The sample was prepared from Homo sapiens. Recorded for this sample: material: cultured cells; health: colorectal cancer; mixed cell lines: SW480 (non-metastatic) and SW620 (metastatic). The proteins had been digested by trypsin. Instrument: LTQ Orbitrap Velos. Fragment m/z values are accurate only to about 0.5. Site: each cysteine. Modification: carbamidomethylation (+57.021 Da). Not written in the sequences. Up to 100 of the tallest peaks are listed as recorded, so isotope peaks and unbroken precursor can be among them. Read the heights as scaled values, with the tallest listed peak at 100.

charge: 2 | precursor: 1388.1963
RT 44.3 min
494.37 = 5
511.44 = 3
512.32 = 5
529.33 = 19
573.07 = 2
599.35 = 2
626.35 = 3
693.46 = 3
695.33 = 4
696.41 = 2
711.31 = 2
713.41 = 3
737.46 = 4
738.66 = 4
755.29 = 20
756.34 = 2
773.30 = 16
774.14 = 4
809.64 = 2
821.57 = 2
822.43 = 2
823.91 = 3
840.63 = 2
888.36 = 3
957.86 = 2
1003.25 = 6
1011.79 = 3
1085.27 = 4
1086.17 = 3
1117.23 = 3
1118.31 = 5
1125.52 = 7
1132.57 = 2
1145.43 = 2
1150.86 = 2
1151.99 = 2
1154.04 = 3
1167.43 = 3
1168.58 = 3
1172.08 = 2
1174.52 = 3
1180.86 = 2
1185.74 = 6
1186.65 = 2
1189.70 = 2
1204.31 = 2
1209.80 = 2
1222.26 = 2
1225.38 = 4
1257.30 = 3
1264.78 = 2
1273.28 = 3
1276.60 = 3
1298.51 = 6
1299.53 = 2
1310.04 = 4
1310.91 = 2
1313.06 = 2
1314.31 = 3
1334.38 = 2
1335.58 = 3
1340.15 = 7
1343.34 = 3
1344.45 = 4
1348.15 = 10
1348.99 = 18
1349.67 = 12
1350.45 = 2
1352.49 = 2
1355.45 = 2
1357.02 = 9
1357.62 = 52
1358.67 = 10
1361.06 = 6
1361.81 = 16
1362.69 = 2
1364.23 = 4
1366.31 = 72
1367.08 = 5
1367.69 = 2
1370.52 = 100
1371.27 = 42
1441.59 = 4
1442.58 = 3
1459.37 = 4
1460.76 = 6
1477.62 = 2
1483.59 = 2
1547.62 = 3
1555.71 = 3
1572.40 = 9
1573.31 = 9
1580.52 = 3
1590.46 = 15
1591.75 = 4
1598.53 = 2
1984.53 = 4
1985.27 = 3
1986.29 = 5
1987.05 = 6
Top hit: VINAAHSFYNGTTTLPISDEDRTPR
Assignment confidence: 99%
Other candidates: none
Formula: C120H187N35O41; Theoretical neutral mass: 2774.3624 Da; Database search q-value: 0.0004; Organism: Homo sapiens; Order taken from the database: V1-A5, H6-Y9, N10-G11, P16-S18, E20-D21, R22-R25
Peak identities: 529.33 = y(4) | 773.30 = y(6) | 888.36 = y(7) | 1298.51 = y(11) | 1154.04 = y(20) 2+ | 1003.25 = b(9) | 1174.52 = b(11) | 1477.62 = b(14) | 1590.46 = b(15) | 626.35 = y(5)-H2O | 755.29 = y(6)-H2O | 1167.43 = y(10)-H2O | 1483.59 = y(13)-NH3 | 774.14 = y(6) iso1 | 1299.53 = y(11) iso1